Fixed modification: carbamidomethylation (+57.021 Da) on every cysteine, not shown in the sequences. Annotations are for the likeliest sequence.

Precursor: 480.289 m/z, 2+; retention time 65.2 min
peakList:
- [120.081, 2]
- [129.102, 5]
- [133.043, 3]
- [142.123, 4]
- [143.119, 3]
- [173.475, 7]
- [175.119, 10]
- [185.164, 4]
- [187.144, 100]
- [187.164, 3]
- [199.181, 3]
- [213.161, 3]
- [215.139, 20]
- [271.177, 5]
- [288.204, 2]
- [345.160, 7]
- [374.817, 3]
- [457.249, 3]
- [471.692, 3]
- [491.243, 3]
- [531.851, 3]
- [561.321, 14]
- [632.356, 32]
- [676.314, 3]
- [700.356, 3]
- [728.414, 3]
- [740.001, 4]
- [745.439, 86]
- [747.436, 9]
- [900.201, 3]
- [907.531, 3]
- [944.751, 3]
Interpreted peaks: a2 at 187.144, y6 at 745.439, y5 at 632.356, b2 at 215.139, y4 at 561.321, y1 at 175.119, int(LAC) at 345.160, y2-17 at 271.177, y6-17 at 728.414, immonium C(cam) at 133.043, y2 at 288.204
Peptide: TILACILR (confidence 0.99)
Chemical formula: C42H78N12O11S | Monoisotopic mass: 958.5634 Da | Matched intensity: 79% | Cleavages seen: 5 of 7 | Neutral mass: 958.563 Da

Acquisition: The sample material stems from Mus musculus. Experimental condition: strain: CD-1 IGS. The peptides come from proteins digested with trypsin. What were the spectra measured on? Orbitrap Fusion.